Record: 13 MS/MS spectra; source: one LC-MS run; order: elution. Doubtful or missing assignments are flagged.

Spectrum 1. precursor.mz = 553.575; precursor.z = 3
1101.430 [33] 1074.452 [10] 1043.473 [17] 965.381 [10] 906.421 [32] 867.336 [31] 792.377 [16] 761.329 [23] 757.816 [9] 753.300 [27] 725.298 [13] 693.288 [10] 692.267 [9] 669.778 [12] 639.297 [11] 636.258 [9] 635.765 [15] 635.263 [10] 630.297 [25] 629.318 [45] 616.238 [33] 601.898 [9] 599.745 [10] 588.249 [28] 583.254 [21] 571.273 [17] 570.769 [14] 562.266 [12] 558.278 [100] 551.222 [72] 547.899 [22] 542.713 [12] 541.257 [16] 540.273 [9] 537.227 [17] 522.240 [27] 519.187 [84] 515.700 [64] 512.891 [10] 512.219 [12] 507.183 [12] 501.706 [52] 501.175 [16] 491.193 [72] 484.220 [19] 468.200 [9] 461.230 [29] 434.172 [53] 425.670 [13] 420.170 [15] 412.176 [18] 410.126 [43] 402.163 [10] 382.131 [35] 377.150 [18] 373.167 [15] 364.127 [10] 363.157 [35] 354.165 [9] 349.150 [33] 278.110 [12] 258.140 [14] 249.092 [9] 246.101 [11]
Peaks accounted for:
m/z 461.23: y4
m/z 558.28: y5 +P
m/z 629.32: y6 +A
m/z 792.38: y7 +Y
m/z 906.42: y8 +N
m/z 1043.47: y9 +H
m/z 522.24: y9^2
m/z 570.77: y10^2 +P
m/z 639.30: y11^2 +H
m/z 761.33: y13^2 +ED
m/z 382.13: b3 +HED
m/z 519.19: b4 +H
m/z 616.24: b5 +P
m/z 753.30: b6 +H
m/z 377.15: b6^2
m/z 867.34: b7 +N
m/z 434.17: b7^2
m/z 515.70: b8^2 +Y
m/z 1101.43: b9 +A
m/z 551.22: b9^2
m/z 599.75: b10^2 +P
m/z 635.26: b11^2 +A
m/z 258.14: y2-H2O
m/z 373.17: y3-NH3
m/z 540.27: y5-H2O
m/z 541.26: y5-NH3
m/z 630.30: y11-H2O^2
m/z 249.09: b2-H2O
m/z 501.18: b4-H2O
m/z 507.18: b8-NH3^2
m/z 542.71: b9-NH3^2
m/z 491.19: a4
m/z 725.30: a6
m/z 547.90: precursor-NH3^3
m/z 278.11: int NY
m/z 412.18: int PANE
m/z 512.22: int PHNY
m/z 583.25: int PHNYA
m/z 571.27: y10^2 M+1
m/z 635.77: b11^2 M+1
Sequence: HEDHPHNYAPANEK
Match confidence: 99%
Calculated monoisotopic mass: 1657.7233 Da | Explained intensity: 73% | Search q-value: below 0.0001 | Neutral mass: 1657.703 Da

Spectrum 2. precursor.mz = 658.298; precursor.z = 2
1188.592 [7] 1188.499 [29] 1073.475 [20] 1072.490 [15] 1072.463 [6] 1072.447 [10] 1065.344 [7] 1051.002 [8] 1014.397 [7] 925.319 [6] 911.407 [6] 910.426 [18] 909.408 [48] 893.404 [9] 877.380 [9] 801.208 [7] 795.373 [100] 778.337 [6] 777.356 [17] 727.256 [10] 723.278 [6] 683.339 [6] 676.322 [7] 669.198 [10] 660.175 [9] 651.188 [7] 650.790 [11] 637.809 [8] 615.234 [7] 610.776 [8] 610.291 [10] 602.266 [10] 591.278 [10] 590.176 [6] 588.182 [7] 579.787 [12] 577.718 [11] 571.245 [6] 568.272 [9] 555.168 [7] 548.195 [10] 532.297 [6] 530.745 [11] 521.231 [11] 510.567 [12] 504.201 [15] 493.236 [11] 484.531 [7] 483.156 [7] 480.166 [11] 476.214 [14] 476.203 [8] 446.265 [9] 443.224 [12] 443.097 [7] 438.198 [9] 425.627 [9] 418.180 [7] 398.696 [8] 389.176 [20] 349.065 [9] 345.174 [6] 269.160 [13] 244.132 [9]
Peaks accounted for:
m/z 795.37: y6
m/z 909.41: y7 +N
m/z 1072.49: y8 +Y
m/z 244.13: b2 +KD
m/z 521.23: b4 +YN
m/z 571.25: b9^2
m/z 777.36: y6-H2O
m/z 778.34: y6-NH3
m/z 389.18: b3-H2O
m/z 504.20: b4-NH3
m/z 493.24: a4
Sequence: KDYNPYTVC[Carbamidomethyl]R
Match confidence: 90%
Calculated monoisotopic mass: 1314.6027 Da | Explained intensity: 34% | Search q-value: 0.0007 | Neutral mass: 1314.581 Da

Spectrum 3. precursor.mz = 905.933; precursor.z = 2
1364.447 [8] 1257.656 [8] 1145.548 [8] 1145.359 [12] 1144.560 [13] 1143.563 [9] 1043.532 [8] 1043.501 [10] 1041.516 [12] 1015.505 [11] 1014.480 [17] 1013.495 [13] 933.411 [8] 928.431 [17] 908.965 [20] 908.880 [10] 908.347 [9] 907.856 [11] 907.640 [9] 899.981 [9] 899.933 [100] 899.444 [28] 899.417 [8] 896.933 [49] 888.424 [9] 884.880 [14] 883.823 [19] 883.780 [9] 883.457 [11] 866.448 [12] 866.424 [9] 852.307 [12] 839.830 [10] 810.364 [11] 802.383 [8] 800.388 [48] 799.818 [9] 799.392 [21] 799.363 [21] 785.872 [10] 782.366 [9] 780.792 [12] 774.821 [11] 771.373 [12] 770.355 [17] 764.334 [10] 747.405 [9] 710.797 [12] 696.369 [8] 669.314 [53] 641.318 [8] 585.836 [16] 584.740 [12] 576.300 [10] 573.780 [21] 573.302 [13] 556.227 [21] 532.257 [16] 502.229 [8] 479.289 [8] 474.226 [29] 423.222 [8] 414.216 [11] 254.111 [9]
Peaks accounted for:
m/z 474.23: y4
m/z 573.30: y5 +V
m/z 799.39: y7 +PE
m/z 928.43: y8 +E
m/z 1041.52: y9 +I
m/z 556.23: b5
m/z 669.31: b6 +L
m/z 770.36: b7 +T
m/z 883.46: b8 +I
m/z 782.37: y7-NH3
m/z 641.32: a6
m/z 896.93: precursor-H2O^2
m/z 423.22: int PEVP
Sequence: HTSTELTIEPEVPSDR
Match confidence: 90%
Calculated monoisotopic mass: 1809.8745 Da | Explained intensity: 27% | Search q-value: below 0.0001 | Neutral mass: 1809.851 Da

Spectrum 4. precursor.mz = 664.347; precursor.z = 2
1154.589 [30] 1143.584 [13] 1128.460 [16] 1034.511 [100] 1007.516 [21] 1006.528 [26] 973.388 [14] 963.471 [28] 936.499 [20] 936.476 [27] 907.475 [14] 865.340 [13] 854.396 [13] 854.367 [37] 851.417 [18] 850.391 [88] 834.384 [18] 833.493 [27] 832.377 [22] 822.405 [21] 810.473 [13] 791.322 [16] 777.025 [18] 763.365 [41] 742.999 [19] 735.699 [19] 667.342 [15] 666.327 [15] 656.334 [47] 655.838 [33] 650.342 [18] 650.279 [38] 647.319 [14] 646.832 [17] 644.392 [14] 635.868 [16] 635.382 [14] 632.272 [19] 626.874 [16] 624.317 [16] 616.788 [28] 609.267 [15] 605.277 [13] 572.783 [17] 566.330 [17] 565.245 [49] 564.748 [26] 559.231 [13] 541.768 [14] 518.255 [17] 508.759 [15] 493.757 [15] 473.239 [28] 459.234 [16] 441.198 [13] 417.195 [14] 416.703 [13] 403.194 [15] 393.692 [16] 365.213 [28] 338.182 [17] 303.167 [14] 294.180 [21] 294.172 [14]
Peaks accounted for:
m/z 294.18: y2 +FK
m/z 365.21: y3 +A
m/z 650.28: b6
m/z 763.37: b7 +L
m/z 850.39: b8 +S
m/z 963.47: b9 +L
m/z 1034.51: b10 +A
m/z 632.27: b6-H2O
m/z 832.38: b8-H2O
m/z 473.24: b9-H2O^2
Sequence: RGSGEYLSLAFK
Match confidence: 90%
Calculated monoisotopic mass: 1326.6932 Da | Explained intensity: 29% | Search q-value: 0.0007 | Neutral mass: 1326.679 Da

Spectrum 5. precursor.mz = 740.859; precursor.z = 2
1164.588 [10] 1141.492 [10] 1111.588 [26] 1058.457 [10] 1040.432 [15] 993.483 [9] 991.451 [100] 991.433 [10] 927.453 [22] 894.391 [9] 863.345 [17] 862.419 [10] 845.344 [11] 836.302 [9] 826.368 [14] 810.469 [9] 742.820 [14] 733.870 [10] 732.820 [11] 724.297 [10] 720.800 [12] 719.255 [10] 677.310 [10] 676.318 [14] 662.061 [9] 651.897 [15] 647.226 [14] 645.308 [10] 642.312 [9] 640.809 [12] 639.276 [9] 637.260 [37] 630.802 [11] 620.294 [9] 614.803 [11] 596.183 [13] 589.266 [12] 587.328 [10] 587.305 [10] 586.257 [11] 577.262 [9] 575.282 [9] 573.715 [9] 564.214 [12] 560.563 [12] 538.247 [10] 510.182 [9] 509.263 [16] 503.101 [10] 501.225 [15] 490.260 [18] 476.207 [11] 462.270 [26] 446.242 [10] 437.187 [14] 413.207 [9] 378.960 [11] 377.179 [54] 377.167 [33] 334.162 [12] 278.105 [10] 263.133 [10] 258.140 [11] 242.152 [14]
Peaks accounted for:
m/z 637.26: y5
m/z 724.30: y6 +S
m/z 894.39: y8 +GI
m/z 991.45: y9 +P
m/z 263.13: b2 +VY
m/z 377.18: b3 +N
m/z 490.26: b4 +I
m/z 587.33: b5 +P
m/z 927.45: y9-CH4SO
m/z 462.27: a4
Sequence: VYNIPGISPDM[Oxidation]MK
Match confidence: 45%
Lower-ranked matches: VYNIPGISPDMM[Oxidation]K - 40%
Positional isomers that this scan does not fully resolve.
Neutral mass: 1479.703 Da

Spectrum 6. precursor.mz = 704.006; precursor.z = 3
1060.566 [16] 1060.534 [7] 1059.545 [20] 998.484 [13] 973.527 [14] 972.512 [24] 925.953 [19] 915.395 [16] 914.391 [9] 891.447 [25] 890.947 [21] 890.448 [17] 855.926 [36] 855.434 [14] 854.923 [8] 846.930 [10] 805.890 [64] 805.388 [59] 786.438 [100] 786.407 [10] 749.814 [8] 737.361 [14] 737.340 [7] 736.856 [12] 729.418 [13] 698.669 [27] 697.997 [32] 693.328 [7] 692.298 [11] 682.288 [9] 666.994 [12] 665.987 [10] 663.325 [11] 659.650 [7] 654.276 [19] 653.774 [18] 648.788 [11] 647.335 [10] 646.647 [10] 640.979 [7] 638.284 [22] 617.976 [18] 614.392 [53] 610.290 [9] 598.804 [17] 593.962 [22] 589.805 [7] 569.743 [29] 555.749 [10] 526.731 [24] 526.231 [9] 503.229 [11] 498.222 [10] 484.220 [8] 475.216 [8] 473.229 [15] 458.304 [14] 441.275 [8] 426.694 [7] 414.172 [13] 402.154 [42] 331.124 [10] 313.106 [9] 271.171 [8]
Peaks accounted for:
m/z 458.30: y4
m/z 614.39: y6 +GV
m/z 729.42: y7 +D
m/z 786.44: y8 +G
m/z 972.51: y9 +W
m/z 1059.55: y10 +S
m/z 598.80: y11^2 +H
m/z 663.33: y12^2 +E
m/z 736.86: y13^2 +F
m/z 805.39: y14^2 +H
m/z 854.92: y15^2 +V
m/z 890.45: y16^2 +A
m/z 925.95: y17^2 +A
m/z 646.65: y18^3 +S
m/z 331.12: b4
m/z 402.15: b5 +A
m/z 638.28: b7 +VH
m/z 914.39: b9 +FE
m/z 526.23: b10^2 +H
m/z 569.74: b11^2 +S
m/z 271.17: y2-NH3
m/z 441.28: y4-NH3
m/z 589.81: y11-H2O^2
m/z 313.11: b4-H2O
m/z 653.77: b12-H2O^2
m/z 682.29: b13-H2O^2
m/z 610.29: a7
m/z 698.00: precursor-H2O^3
m/z 414.17: int HFE
m/z 654.28: b12-H2O^2 M+1
m/z 737.36: y13^2 M+1
m/z 805.89: y14^2 M+1
m/z 890.95: y16^2 M+1
m/z 891.45: y16^2 M+2
Sequence: DGSAAVHFEHSWGDGVAVLR
Match confidence: 99%
Calculated monoisotopic mass: 2109.0028 Da | Explained intensity: 66% | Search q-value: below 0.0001 | Neutral mass: 2108.996 Da

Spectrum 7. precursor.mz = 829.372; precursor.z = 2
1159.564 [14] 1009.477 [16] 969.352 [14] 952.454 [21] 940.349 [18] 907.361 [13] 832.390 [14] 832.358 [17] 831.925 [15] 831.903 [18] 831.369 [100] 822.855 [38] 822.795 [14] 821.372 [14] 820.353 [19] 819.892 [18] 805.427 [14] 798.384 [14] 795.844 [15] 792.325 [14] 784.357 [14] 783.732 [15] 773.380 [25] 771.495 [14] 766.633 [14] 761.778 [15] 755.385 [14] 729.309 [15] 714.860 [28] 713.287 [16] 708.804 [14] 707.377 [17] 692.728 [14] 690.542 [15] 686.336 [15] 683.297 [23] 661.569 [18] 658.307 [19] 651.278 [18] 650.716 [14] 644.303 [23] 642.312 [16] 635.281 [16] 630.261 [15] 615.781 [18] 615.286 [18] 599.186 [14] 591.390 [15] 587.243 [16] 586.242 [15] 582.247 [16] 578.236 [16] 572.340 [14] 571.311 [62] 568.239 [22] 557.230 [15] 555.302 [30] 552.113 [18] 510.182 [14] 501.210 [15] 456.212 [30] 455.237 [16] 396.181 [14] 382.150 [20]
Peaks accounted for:
m/z 571.31: y5
m/z 805.43: y7 +SF
m/z 952.45: y8 +M[Oxidation]
m/z 1009.48: y9 +G
m/z 729.31: y13^2
m/z 578.24: b5
m/z 940.35: b9
m/z 820.35: precursor-H2O^2
Sequence: LSDDFAGM[Oxidation]SFPEVAR
Match confidence: 90%
Calculated monoisotopic mass: 1656.7454 Da | Explained intensity: 15% | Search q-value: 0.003 | Neutral mass: 1656.729 Da

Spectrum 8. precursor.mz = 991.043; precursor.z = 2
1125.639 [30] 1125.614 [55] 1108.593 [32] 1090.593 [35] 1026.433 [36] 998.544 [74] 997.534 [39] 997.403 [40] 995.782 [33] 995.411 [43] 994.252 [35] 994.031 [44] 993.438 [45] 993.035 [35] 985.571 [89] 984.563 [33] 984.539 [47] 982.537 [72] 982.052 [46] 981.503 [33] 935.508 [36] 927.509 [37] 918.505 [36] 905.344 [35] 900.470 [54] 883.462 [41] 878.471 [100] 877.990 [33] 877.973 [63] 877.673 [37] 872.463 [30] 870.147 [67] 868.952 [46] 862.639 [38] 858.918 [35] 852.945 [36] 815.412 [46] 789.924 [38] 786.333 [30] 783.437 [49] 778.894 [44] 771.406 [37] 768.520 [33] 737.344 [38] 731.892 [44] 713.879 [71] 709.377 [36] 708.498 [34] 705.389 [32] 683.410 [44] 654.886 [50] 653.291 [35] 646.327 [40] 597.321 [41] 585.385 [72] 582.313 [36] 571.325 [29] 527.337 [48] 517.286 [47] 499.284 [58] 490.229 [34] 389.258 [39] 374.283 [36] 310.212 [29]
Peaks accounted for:
m/z 517.29: y4
m/z 646.33: y5 +E
m/z 984.56: y8 +KPI
m/z 713.88: y11^2 +QQW
m/z 877.97: y14^2 +TIN
m/z 683.41: b6
m/z 997.53: b8 +QW
m/z 1125.64: b9 +K
m/z 499.28: y4-H2O
m/z 868.95: y14-H2O^2
m/z 310.21: b3-H2O
m/z 1108.59: b9-NH3
m/z 982.05: precursor-H2O^2
m/z 982.54: precursor-NH3^2
m/z 878.47: y14^2 M+1
Sequence: LITINQQWKPIEELQK
Match confidence: 90%
Calculated monoisotopic mass: 1980.1044 Da | Explained intensity: 27% | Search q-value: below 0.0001 | Neutral mass: 1980.071 Da

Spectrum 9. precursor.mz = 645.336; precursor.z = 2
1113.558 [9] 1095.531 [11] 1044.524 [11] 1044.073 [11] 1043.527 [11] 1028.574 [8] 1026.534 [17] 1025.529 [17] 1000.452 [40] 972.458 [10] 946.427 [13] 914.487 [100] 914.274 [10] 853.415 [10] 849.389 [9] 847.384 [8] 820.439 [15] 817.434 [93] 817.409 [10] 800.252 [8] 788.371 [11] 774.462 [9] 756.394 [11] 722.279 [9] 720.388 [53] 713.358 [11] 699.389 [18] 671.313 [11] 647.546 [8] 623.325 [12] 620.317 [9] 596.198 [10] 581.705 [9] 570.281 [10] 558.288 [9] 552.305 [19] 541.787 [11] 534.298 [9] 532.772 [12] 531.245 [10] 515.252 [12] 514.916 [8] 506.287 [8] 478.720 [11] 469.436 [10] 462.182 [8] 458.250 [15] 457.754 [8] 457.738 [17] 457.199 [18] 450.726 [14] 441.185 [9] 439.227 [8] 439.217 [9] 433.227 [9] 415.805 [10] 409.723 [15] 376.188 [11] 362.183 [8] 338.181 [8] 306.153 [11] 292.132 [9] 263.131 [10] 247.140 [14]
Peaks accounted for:
m/z 623.33: y5
m/z 720.39: y6 +P
m/z 817.43: y7 +P
m/z 914.49: y8 +P
m/z 457.75: y8^2
m/z 1043.53: y9 +E
m/z 247.14: b2 +FV
m/z 376.19: b3 +E
m/z 570.28: b5 +PP
m/z 458.25: y4-H2O
m/z 1025.53: y9-H2O
m/z 439.23: int PPPF
m/z 457.20: int PPFD
m/z 1026.53: y9-H2O M+1
m/z 1044.52: y9 M+1
Sequence: FVEPPPFDLTK
Match confidence: 90%
Calculated monoisotopic mass: 1288.6703 Da | Explained intensity: 42% | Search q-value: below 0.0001 | Neutral mass: 1288.657 Da

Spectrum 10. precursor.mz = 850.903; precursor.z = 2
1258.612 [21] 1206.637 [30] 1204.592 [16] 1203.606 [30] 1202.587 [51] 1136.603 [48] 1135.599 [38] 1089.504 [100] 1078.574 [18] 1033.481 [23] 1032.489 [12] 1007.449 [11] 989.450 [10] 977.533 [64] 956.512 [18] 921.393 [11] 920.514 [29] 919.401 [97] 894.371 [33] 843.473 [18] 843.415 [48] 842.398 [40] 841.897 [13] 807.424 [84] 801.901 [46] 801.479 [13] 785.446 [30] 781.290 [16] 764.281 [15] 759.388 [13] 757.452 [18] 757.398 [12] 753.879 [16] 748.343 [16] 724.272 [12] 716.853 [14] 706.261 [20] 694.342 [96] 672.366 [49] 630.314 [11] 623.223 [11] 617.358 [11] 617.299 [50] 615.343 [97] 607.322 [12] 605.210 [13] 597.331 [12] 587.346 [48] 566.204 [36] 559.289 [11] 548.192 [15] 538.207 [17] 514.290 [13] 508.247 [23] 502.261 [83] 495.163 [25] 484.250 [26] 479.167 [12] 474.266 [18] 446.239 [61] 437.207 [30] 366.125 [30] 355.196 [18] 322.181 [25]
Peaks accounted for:
m/z 322.18: y2 +FR
m/z 437.21: y3 +D
m/z 508.25: y4 +A
m/z 607.32: y5 +V
m/z 694.34: y6 +S
m/z 807.42: y7 +L
m/z 920.51: y8 +L
m/z 977.53: y9 +G
m/z 1078.57: y10 +T
m/z 1135.60: y11 +G
m/z 1206.64: y12 +A
m/z 366.13: b3 +SYD
m/z 495.16: b4 +E
m/z 566.20: b5 +A
m/z 623.22: b6 +G
m/z 724.27: b7 +T
m/z 781.29: b8 +G
m/z 894.37: b9 +L
m/z 1007.45: b10 +L
m/z 559.29: y11-H2O^2
m/z 716.85: y14-H2O^2
m/z 548.19: b5-H2O
m/z 605.21: b6-H2O
m/z 706.26: b7-H2O
m/z 989.45: b10-H2O
m/z 538.21: a5
m/z 841.90: precursor-H2O^2
m/z 842.40: precursor-NH3^2
m/z 1136.60: y11 M+1
Sequence: SYDEAGTGLLSVADFR
Match confidence: 99%
Calculated monoisotopic mass: 1699.8053 Da | Explained intensity: 42% | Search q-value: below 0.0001 | Neutral mass: 1699.791 Da

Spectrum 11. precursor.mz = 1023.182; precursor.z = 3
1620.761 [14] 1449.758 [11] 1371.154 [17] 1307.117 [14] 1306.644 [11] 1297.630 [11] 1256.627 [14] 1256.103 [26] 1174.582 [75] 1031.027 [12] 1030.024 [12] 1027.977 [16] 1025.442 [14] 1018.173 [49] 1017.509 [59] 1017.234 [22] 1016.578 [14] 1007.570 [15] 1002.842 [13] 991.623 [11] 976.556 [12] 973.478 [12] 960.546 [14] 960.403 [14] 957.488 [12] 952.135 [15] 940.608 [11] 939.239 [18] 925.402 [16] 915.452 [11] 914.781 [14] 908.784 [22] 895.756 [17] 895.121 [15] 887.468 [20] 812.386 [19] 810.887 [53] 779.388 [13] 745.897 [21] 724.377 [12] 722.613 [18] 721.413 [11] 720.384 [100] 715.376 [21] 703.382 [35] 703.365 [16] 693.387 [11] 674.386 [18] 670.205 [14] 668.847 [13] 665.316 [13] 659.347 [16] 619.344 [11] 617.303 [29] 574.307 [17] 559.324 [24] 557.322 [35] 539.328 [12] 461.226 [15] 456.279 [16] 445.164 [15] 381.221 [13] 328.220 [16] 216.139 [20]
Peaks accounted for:
m/z 381.22: y3 +PHK
m/z 973.48: y9
m/z 1620.76: y15
m/z 810.89: y15^2
m/z 1174.58: y22^2
m/z 1256.10: y23^2 +Y
m/z 1306.64: y24^2 +T
m/z 328.22: b3 +TLL
m/z 456.28: b4 +Q
m/z 557.32: b5 +T
m/z 720.38: b6 +Y
m/z 1297.63: y24-H2O^2
m/z 703.37: b6-NH3
m/z 1017.51: precursor-NH3^3
Sequence: TLLQTYPVVSMTLPQTYSASTTTTTPHK
Match confidence: 90%
Calculated monoisotopic mass: 3066.5584 Da | Explained intensity: 36% | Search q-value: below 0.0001 | Neutral mass: 3066.524 Da

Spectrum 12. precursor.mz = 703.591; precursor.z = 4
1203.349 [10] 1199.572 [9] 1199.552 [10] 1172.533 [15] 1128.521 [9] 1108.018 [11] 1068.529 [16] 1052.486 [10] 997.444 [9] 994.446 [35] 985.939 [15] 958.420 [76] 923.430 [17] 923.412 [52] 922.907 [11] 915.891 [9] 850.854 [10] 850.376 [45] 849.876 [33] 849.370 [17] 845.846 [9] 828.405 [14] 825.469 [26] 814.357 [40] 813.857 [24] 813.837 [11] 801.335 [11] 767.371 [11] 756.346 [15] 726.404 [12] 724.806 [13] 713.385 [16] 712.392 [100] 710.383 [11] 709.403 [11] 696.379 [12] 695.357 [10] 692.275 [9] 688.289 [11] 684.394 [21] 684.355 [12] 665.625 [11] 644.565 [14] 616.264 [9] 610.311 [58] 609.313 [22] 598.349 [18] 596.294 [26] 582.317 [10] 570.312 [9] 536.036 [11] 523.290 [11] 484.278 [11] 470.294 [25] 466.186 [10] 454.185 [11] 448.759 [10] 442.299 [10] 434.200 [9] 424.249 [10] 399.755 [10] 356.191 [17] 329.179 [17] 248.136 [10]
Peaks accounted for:
m/z 609.31: y5
m/z 767.37: y7 +GT
m/z 756.35: y13^2
m/z 813.86: y14^2 +D
m/z 849.37: y15^2 +A
m/z 922.91: y16^2 +F
m/z 958.42: y17^2 +A
m/z 470.29: b5
m/z 598.35: b6 +Q
m/z 712.39: b7 +N
m/z 825.47: b8 +L
m/z 695.36: b7-NH3
m/z 442.30: a5
m/z 684.39: a7
m/z 329.18: int SLQ
m/z 356.19: int LQN
m/z 814.36: y14^2 M+1
m/z 849.88: y15^2 M+1
m/z 850.38: y15^2 M+2
Sequence: VLGSLQNLAAFADTFHC[Carbamidomethyl]AQGTPMHPK
Match confidence: 90%
Calculated monoisotopic mass: 2810.3632 Da | Explained intensity: 46% | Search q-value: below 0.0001 | Neutral mass: 2810.335 Da

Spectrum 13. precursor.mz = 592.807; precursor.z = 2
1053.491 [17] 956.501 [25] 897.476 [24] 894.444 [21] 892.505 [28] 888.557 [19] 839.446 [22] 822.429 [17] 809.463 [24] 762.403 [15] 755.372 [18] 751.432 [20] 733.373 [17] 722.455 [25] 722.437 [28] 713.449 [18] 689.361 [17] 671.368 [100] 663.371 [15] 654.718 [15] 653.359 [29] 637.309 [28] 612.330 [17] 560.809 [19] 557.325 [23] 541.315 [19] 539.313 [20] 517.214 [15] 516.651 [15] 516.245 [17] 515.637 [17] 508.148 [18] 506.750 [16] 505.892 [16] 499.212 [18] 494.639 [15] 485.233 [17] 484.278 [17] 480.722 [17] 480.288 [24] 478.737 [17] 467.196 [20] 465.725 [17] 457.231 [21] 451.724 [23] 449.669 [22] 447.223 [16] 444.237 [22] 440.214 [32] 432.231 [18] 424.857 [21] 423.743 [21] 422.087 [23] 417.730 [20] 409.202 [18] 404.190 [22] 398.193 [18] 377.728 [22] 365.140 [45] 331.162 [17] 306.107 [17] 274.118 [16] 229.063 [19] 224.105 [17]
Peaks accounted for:
m/z 722.44: y6
m/z 809.46: y7 +S
m/z 956.50: y8 +M[Oxidation]
Sequence: DIM[Oxidation]SVLSYLK
Match confidence: 90%
Calculated monoisotopic mass: 1183.6159 Da | Explained intensity: 6% | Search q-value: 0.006 | Neutral mass: 1183.599 Da

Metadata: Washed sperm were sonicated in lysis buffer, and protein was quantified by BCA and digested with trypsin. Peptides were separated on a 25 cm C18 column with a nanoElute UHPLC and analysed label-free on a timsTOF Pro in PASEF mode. Experimental condition: organism: Macaca fascicularis; material: sperm. Proteolysis was carried out with trypsin. The measurements were made on timsTOF Pro.